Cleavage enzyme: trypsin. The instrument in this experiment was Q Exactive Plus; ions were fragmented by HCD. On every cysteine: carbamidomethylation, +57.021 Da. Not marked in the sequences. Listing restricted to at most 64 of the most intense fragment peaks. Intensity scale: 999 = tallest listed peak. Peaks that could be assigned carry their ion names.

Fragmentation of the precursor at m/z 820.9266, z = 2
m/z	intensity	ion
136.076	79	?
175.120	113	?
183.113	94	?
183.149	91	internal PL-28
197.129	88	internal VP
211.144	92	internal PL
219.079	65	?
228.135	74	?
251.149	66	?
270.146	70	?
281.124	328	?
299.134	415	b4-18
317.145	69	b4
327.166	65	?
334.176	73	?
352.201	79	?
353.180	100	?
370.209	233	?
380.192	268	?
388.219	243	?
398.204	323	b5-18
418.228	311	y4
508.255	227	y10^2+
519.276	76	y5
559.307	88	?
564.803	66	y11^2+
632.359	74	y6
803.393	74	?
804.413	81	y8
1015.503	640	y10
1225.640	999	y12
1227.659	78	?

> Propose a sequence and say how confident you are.
AGSTVPLPNGDITPSSK - confident, 99%